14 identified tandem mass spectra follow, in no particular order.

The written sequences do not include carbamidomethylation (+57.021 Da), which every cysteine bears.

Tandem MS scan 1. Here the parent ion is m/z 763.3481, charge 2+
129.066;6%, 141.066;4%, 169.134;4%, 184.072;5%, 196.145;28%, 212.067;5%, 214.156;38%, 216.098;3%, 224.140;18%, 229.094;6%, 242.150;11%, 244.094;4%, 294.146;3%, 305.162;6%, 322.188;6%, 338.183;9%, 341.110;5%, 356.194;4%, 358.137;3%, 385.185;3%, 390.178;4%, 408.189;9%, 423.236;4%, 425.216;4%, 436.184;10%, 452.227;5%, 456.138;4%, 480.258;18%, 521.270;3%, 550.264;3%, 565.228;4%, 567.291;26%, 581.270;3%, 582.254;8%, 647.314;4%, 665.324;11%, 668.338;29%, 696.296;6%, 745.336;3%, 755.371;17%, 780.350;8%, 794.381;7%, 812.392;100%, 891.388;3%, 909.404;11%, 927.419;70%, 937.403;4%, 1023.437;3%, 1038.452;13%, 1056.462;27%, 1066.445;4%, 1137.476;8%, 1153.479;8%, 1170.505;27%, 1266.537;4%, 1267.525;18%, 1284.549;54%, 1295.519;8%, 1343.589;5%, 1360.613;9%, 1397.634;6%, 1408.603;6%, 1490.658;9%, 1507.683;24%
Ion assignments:
812.392 → y8
927.419 → y9
1284.549 → y12
214.156 → a2
668.338 → y6
1056.462 → y10
1170.505 → y11
567.291 → y5
480.258 → y4
1267.525 → y12-NH3
224.140 → b2-H2O
755.371 → y7
1038.452 → y10-H2O
909.404 → y9-H2O
242.150 → b2
1360.613 → b13
338.183 → b3-H2O
1153.479 → y11-NH3
582.254 → b5-NH3
794.381 → y8-H2O
229.094 → int(NN)
322.188 → y2
1397.634 → y13
305.162 → y2-NH3
696.296 → b6-H2O
1343.589 → b13-NH3
452.227 → b4-H2O
423.236 → y3
244.094 → int(NE)
1266.537 → y12-H2O
356.194 → b3
358.137 → int(NNE)
581.270 → b5-H2O
550.264 → y5-NH3
216.098 → int(NE-CO)
Best hit: QLNNEDGSTSGTRF
Reliability: very high

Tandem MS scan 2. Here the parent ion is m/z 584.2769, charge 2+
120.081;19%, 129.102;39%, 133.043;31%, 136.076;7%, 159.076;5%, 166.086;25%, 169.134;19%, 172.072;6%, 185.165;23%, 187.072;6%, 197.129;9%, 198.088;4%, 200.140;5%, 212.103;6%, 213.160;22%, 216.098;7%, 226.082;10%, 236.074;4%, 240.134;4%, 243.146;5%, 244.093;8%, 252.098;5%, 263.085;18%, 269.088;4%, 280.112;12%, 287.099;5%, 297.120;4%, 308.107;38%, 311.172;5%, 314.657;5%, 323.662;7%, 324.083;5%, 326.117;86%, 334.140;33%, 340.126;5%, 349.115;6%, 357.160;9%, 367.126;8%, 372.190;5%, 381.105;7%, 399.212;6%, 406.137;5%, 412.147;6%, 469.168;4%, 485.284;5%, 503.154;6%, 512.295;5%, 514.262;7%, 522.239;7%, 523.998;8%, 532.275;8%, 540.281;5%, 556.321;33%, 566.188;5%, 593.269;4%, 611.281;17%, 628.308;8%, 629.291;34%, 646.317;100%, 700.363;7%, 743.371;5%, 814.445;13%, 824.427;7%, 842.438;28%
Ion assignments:
646.317 → b6
326.117 → y2
308.107 → y2-H2O
629.291 → b6-NH3
133.043 → Imm-C(cam)
842.438 → b8
166.086 → y1
120.081 → Imm-F
169.134 → int(PV-CO)
814.445 → a8
197.129 → int(PV)
357.160 → int(PVC)
628.308 → b6-H2O
532.275 → b5
216.098 → int(NT)
522.239 → y4
514.262 → b5-H2O
824.427 → b8-H2O
323.662 → b6²⁺
212.103 → int(NP)
243.146 → b2
372.190 → b7²⁺
743.371 → b7
314.657 → b6-H2O²⁺
311.172 → int(NPV)
198.088 → int(NT-H2O)
Best hit: KNTSTNPVCF
Reliability: very high

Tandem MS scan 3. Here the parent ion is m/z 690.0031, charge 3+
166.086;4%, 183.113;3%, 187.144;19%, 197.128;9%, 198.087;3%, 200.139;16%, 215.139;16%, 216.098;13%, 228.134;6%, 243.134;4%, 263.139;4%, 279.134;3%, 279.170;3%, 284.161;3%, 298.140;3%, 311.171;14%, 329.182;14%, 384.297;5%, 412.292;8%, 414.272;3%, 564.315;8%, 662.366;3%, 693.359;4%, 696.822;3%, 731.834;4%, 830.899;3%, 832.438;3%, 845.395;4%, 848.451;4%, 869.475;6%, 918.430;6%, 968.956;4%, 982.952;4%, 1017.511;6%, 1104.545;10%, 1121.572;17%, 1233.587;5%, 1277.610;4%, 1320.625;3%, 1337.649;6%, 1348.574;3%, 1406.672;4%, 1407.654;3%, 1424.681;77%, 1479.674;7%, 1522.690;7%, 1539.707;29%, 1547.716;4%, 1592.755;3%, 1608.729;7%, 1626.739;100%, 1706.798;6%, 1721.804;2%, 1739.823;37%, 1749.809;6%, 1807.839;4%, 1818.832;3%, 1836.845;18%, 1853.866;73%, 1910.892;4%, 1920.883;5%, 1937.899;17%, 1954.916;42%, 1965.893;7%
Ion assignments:
1626.739 → y14
1424.681 → y12
1853.866 → y16
1954.916 → y17
1739.823 → y15
1539.707 → y13
187.144 → a2
1836.845 → y16-NH3
1121.572 → y9
1937.899 → y17-NH3
200.139 → int(NL-CO)
215.139 → b2
311.171 → b3-H2O
329.182 → b3
216.098 → int(TN)
1104.545 → y9-NH3
197.128 → b2-H2O
564.315 → y4
1522.690 → y13-NH3
1608.729 → y14-H2O
918.430 → y16-H2O²⁺
1337.649 → y11
1017.511 → y8-NH3
228.134 → int(NL)
1233.587 → y10-NH3
968.956 → y17-H2O²⁺
166.086 → y1
243.134 → int(EL)
1406.672 → y12-H2O
693.359 → y5
1407.654 → y12-NH3
1320.625 → y11-NH3
279.170 → y2
198.087 → int(TN-H2O)
832.438 → y6-NH3
830.899 → b15²⁺
1721.804 → y15-H2O
Best hit: ITNLSDSSESGQRERELF
Reliability: very high

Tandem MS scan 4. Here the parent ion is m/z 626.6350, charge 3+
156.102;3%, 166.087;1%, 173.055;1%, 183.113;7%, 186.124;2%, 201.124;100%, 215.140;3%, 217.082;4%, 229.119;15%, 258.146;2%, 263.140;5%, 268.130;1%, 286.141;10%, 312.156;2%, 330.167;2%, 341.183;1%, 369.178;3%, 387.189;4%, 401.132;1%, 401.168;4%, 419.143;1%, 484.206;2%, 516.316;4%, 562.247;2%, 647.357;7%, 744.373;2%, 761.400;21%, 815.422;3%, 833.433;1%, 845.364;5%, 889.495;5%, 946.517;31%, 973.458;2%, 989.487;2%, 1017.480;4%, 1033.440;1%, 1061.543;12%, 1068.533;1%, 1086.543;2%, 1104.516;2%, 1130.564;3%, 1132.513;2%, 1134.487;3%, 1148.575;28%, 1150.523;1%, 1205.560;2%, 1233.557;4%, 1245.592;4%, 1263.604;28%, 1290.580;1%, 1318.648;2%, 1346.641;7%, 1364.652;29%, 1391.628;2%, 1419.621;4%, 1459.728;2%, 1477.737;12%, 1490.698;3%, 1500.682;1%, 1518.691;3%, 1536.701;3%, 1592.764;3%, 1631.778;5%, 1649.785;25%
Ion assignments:
201.124 → a2
946.517 → y8
1364.652 → y12
1148.575 → y10
1263.604 → y11
1649.785 → y15
761.400 → y6
229.119 → b2
1061.543 → y9
1477.737 → y13
286.141 → b3
647.357 → y5
1346.641 → y12-H2O
1631.778 → y15-H2O
889.495 → y7
516.316 → y4
387.189 → int(GDLT)
1245.592 → y11-H2O
401.168 → b4
217.082 → int(TD)
1592.764 → y14
1130.564 → y10-H2O
1490.698 → a14
215.140 → int(LT)
1518.691 → b14
312.156 → int(DLT-H2O)
1459.728 → y13-H2O
258.146 → a3
744.373 → y6-NH3
330.167 → int(DLT)
186.124 → int(GK)
268.130 → b3-H2O
1500.682 → b14-H2O
419.143 → int(TDSD)
173.055 → int(GD)
Best hit: DLGDLTDSDGKNMREVL
Reliability: very high

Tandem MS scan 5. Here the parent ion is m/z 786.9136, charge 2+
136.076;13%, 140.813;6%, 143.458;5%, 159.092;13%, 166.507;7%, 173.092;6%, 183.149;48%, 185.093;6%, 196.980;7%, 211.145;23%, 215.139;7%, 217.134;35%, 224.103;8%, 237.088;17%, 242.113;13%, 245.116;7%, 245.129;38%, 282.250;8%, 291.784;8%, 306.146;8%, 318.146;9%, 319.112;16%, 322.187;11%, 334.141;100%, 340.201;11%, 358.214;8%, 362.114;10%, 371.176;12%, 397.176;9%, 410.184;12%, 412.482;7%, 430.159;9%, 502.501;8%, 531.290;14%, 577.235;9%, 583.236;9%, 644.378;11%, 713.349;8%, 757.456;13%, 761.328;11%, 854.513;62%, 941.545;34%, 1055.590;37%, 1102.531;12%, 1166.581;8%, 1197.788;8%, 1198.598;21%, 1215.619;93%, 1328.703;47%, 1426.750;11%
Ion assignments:
1215.619 → y11
854.513 → y8
183.149 → int(PI-CO)
1328.703 → y12
245.129 → b2
1055.590 → y10
217.134 → a2
941.545 → y9
211.145 → int(PI)
1198.598 → y11-NH3
531.290 → y5
757.456 → y7
371.176 → int(PIC)
644.378 → y6
340.201 → b3-H2O
362.114 → int(CNS)
358.214 → b3
185.093 → int(SP)
Best hit: FPICNSPILRDGAL
Reliability: very high

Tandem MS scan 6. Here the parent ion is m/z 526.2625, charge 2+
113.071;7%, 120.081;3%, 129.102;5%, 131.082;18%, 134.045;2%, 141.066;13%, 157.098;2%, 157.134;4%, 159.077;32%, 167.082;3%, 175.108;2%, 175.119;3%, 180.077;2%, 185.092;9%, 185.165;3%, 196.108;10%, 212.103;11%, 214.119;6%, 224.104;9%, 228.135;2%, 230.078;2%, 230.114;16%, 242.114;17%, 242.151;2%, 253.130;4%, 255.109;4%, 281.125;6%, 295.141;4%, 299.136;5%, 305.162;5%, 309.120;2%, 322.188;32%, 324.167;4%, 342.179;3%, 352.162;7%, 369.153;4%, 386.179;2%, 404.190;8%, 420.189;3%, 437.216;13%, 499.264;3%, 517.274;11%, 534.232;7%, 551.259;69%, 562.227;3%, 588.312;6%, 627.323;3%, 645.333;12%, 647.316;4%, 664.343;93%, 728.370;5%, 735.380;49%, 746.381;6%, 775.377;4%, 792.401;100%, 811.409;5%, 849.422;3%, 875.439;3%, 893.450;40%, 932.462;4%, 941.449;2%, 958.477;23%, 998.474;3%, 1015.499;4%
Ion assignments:
792.401 → y7
664.343 → y5
551.259 → y4
735.380 → y6
893.450 → y8
322.188 → y2
159.077 → b2
131.082 → a2
242.114 → b3-H2O
230.114 → int(TGA)
437.216 → y3
141.066 → b2-H2O
212.103 → int(TGA-H2O)
534.232 → y4-NH3
299.136 → b4-H2O
305.162 → y2-NH3
775.377 → y7-NH3
647.316 → y5-NH3
875.439 → y8-H2O
420.189 → y3-NH3
499.264 → int(LNDR)
120.081 → Imm-F
228.135 → int(LN)
230.078 → int(ND)
242.151 → int(GAL)
386.179 → int(NDR)
Best hit: GTTGALNDRF
Reliability: very high

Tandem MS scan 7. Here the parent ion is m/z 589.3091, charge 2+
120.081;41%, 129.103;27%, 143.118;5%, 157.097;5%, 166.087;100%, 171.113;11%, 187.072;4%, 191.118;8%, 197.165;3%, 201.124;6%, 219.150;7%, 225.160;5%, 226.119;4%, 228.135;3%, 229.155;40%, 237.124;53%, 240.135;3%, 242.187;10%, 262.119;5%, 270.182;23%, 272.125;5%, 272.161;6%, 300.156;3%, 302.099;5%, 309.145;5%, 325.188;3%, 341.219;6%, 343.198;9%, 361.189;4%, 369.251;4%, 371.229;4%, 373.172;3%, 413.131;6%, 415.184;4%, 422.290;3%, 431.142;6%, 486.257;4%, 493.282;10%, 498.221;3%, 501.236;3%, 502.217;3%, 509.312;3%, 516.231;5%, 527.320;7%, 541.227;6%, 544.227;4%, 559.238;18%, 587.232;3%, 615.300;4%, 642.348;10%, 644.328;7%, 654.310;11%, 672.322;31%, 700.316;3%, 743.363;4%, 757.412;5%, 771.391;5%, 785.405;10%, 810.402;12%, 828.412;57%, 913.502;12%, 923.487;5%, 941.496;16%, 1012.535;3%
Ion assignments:
166.087 → y1
828.412 → b8
237.124 → y2
120.081 → Imm-F
129.103 → a2
270.182 → b3
941.496 → b9
810.402 → b8-H2O
913.502 → a9
171.113 → int(GI)
242.187 → a3
642.348 → b6
527.320 → b5
431.142 → int(EDEG)
923.487 → b9-H2O
157.097 → b2
771.391 → b7
143.118 → int(GI-CO)
302.099 → int(DEG)
486.257 → int(LKED)
187.072 → int(EG)
415.184 → int(DEGI)
371.229 → int(LKE)
300.156 → int(EGI)
509.312 → b5-H2O
373.172 → int(KED)
1012.535 → b10
502.217 → int(KEDE)
Best hit: GVLKEDEGIAF
Reliability: very high

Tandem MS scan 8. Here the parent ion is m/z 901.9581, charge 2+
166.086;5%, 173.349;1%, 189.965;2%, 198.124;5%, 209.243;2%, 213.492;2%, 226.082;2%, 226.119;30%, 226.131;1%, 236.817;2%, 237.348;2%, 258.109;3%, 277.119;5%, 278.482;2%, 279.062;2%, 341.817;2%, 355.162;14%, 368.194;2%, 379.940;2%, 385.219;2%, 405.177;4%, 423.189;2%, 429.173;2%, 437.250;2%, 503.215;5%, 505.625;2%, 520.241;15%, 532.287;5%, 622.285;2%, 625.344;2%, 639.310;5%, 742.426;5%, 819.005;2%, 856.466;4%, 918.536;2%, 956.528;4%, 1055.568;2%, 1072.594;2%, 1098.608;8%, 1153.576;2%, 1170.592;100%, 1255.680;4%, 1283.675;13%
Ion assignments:
1170.592 → b10
226.119 → int(PQ)
520.241 → y4
355.162 → int(PQE)
1283.675 → b11
639.310 → int(PLNQAD)
198.124 → int(PQ-CO)
532.287 → b4
503.215 → y4-NH3
166.086 → y1
742.426 → b6
277.119 → y2-H2O
405.177 → y3-H2O
1255.680 → a11
856.466 → b7
258.109 → int(QE)
1153.576 → b10-NH3
1055.568 → b9
385.219 → b3
368.194 → b3-NH3
429.173 → int(NQAD)
423.189 → y3
Best hit: VREFPLNQADIPQEF
Reliability: very high

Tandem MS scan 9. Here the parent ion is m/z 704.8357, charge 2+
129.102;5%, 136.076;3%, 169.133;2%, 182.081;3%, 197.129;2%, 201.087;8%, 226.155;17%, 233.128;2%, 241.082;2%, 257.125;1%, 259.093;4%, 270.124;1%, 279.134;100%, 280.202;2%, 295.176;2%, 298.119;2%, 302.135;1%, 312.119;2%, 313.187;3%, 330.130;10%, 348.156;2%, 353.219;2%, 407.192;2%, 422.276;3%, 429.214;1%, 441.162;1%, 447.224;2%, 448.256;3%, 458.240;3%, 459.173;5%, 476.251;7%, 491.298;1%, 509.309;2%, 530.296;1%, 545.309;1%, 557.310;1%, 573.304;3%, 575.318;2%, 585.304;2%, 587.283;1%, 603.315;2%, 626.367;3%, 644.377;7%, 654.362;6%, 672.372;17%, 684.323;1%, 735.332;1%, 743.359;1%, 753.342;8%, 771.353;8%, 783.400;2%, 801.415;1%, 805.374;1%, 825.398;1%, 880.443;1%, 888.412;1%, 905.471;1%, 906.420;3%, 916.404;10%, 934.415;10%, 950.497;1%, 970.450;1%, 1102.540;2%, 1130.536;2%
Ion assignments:
279.134 → y2
226.155 → int(PK)
672.372 → int(PKSYPV)
330.130 → b3
916.404 → b8-H2O
934.415 → b8
753.342 → b7-H2O
201.087 → b2
771.353 → b7
476.251 → int(PKSY)
459.173 → b4
259.093 → int(EE)
136.076 → Imm-Y
906.420 → a8
313.187 → int(PKS)
573.304 → int(PKSYP)
182.081 → y1
447.224 → int(SYPV)
197.129 → int(PV)
348.156 → int(SYP)
169.133 → int(PV-CO)
312.119 → b3-H2O
295.176 → int(PKS-H2O)
1130.536 → b10
1102.540 → a10
241.082 → int(EE-H2O)
302.135 → a3
441.162 → b4-H2O
950.497 → y8
743.359 → a7
684.323 → b6
Best hit: [+42.0106]-SAEEPKSYPVPY
Reliability: very high

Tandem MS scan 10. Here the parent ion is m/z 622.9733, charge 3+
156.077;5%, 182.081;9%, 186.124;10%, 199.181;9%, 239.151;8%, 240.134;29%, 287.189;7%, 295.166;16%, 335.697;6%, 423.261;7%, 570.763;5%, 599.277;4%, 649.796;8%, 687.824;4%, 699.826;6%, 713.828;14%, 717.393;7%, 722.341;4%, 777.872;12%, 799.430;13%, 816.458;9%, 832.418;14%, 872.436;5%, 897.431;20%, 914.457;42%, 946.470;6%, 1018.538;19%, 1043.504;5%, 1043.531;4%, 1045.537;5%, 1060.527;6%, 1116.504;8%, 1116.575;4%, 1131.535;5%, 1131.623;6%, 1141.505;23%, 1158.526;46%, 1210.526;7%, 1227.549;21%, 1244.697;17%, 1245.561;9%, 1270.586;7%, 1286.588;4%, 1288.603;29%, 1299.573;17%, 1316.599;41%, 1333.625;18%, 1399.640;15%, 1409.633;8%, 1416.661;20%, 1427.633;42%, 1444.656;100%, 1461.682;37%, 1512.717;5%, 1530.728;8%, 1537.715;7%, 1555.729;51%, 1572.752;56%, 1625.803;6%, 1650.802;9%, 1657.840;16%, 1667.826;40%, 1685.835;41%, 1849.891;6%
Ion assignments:
1444.656 → b12
1572.752 → b13
1555.729 → b13-NH3
1158.526 → b9
914.457 → b7
1427.633 → b12-NH3
1316.599 → b11
1685.835 → b14
1667.826 → b14-H2O
1288.603 → a11
1141.505 → b9-NH3
1227.549 → b10-H2O
897.431 → b7-NH3
1416.661 → a12
1299.573 → b11-NH3
295.166 → y2
1657.840 → a14
713.828 → b12-H2O²⁺
799.430 → b6
777.872 → b13-H2O²⁺
1245.561 → b10
182.081 → y1
649.796 → b11-H2O²⁺
423.261 → y3
335.697 → b5²⁺
570.763 → b9-H2O²⁺
1043.504 → b8
Best hit: SRRRNEDEDSAQKLY
Reliability: very high

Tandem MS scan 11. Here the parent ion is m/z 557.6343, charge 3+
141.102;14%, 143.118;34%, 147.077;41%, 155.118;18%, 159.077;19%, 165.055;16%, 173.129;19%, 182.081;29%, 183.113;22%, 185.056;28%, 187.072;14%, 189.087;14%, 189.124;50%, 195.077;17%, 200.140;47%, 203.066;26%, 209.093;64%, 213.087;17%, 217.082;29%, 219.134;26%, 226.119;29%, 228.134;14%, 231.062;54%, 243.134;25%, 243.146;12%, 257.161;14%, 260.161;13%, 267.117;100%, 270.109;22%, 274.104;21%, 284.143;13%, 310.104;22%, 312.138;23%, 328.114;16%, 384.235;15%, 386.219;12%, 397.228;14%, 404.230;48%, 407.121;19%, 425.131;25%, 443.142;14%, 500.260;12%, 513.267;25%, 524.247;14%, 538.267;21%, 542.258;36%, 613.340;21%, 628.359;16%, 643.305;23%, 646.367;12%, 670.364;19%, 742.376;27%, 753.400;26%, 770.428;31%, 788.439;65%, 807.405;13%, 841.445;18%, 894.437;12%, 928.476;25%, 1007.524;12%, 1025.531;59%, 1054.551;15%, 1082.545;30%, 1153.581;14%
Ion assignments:
1025.531 → y10
404.230 → int(AGKF)
542.258 → y5
226.119 → b2-NH3
742.376 → y7
219.134 → y2
513.267 → y10²⁺
928.476 → y9
643.305 → y6
274.104 → int(GES)
841.445 → y8
628.359 → b6-H2O
257.161 → int(KAG)
524.247 → y5-H2O
1007.524 → y10-H2O
646.367 → b6
243.146 → b2
Best hit: NKAGKFPSVVTHGESL
Reliability: very high

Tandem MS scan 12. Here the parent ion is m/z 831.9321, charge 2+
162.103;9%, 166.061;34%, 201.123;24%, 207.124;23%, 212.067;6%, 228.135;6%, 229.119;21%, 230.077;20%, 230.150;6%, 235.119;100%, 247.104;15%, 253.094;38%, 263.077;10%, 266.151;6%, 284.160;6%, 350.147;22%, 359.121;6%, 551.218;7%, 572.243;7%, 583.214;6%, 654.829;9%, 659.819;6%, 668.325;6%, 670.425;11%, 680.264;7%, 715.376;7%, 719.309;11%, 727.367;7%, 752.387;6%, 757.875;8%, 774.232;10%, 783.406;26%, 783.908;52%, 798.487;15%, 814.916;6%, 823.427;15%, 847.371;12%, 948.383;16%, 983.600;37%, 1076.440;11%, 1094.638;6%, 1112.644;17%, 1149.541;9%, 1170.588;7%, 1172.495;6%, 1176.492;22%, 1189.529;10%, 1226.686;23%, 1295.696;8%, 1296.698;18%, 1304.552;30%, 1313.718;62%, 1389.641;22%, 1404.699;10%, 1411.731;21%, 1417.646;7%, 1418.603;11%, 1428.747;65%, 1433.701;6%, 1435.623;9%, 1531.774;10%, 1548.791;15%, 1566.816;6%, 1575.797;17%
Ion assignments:
235.119 → b2
1428.747 → y13
1313.718 → y12
253.094 → int(HD)
983.600 → y9
783.406 → y14²⁺
1226.686 → y11
207.124 → a2
350.147 → b3
1411.731 → y13-NH3
1296.698 → y12-NH3
1112.644 → y10
798.487 → y7
1548.791 → y14-NH3
823.427 → prec-NH3²⁺
847.371 → b8-H2O
670.425 → y6
1531.774 → b14
1149.541 → b10
1295.696 → y12-H2O
757.875 → b14-NH3²⁺
680.264 → b6
551.218 → b5
284.160 → int(PSV)
266.151 → int(PSV-H2O)
1094.638 → y10-H2O
Best hit: PHDSNEGKQRPSVVL
Reliability: very high

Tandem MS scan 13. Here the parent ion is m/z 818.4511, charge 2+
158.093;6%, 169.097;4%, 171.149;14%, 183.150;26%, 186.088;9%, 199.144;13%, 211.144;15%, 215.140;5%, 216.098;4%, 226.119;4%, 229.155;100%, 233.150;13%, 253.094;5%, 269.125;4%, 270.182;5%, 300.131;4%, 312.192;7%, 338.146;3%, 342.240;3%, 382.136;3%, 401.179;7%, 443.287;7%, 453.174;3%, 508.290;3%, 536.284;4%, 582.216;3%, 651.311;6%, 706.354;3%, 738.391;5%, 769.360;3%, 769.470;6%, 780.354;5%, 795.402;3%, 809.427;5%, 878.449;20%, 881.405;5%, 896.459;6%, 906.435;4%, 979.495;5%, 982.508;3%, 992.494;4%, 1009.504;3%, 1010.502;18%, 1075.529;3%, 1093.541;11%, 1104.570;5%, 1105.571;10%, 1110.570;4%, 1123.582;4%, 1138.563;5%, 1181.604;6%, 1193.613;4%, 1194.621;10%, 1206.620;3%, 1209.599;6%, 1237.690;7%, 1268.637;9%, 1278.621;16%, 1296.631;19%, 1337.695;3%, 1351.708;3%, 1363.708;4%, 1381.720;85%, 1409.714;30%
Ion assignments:
171.149 → a2
199.144 → b2
233.150 → y2
1237.690 → y11
443.287 → y4
651.311 → b6
881.405 → b8
270.182 → b3
780.354 → b7
1104.570 → b10-H2O
215.140 → y2-H2O
536.284 → b5
1193.613 → b11
508.290 → a5
1009.504 → b9
Best hit: VVAEHDETKLAPITL
Reliability: very high

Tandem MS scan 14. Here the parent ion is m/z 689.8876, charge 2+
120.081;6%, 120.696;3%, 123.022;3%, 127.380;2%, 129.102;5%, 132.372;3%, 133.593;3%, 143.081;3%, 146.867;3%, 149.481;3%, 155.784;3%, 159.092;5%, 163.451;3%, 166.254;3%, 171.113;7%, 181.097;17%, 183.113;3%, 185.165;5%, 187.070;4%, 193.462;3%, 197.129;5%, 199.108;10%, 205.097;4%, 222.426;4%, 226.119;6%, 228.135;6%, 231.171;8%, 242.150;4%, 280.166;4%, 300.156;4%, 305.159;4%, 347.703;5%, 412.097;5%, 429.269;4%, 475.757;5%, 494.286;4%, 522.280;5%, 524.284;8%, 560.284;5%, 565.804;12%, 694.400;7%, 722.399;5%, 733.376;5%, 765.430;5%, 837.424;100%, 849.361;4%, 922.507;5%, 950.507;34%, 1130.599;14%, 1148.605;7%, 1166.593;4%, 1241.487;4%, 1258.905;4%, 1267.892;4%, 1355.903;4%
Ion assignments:
837.424 → b7
950.507 → b8
181.097 → int(PT-H2O)
1130.599 → b10-H2O
565.804 → b10-H2O²⁺
199.108 → int(PT)
524.284 → b9²⁺
231.171 → y2
171.113 → int(PT-CO)
1148.605 → b10
694.400 → a6
475.757 → b8²⁺
522.280 → b4
922.507 → a8
722.399 → b6
429.269 → y4
494.286 → a4
Best hit: DRHISIDLPTVL
Reliability: very high

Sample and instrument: Biological source: Caenorhabditis elegans. The digest was prepared with chymotrypsin.